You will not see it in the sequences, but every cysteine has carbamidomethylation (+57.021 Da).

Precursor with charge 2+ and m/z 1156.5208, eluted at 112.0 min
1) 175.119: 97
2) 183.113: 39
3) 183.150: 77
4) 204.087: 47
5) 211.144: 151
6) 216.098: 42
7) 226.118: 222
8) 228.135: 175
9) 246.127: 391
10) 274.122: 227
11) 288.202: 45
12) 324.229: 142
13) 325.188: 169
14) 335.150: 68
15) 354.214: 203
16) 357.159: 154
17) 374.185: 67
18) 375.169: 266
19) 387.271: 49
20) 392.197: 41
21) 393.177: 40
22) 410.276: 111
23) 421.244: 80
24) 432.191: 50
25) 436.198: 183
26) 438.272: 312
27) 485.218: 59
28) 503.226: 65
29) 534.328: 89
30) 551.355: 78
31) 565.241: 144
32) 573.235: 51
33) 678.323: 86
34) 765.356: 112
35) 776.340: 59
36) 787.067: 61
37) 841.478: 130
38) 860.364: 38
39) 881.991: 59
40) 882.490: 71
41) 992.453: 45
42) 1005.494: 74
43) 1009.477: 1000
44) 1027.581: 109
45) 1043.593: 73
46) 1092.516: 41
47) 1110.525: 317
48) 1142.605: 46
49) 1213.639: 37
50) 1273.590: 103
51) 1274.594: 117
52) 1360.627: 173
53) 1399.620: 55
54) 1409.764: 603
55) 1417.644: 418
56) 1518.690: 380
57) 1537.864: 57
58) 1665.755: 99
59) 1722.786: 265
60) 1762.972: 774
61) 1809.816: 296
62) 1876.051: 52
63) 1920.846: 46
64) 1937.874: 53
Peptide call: CLTQSGFTGSYTPFSLETCR
Assignment confidence: very strong, 99%
Formula: C99H150N26O34S2; Monoisotopic mass: 2311.0249 Da; Intensity explained: 55%; Bond coverage: 17 of 19; Protein match: Grancalcin (gca, A0A8P4KTW0); Protein positions: 105-124; Taxon: Dicentrarchus labrax; Observed mass: 2311.027 Da; Order not shown by the fragments: C1-L2, P13-F14
Peak identities: 175.119: y1, 335.150: y2, 436.198: y3, 565.241: y4, 678.323: y5, 765.356: y6, 1009.477: y8, 1110.525: y9, 1273.590: y10, 1360.627: y11, 1417.644: y12, 1518.690: y13, 1665.755: y14, 1722.786: y15, 1809.816: y16, 1937.874: y17, 274.122: b2, 375.169: b3, 503.226: b4, 992.453: y8-NH3, 1092.516: y9-H2O, 1920.846: y17-NH3, 357.159: b3-H2O, 485.218: b4-H2O, 573.235: b5-NH3, 776.340: b7-H2O, 246.127: a2, 216.098: int QS, 393.177: int SGFT, 1274.594: y10 isotope

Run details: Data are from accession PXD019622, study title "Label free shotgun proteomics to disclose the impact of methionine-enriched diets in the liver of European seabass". The sample is from Dicentrarchus labrax. Conditions of this sample: material: liver; time: 85 days of feeding. Protease used: trypsin. The peptides were measured on Q Exactive.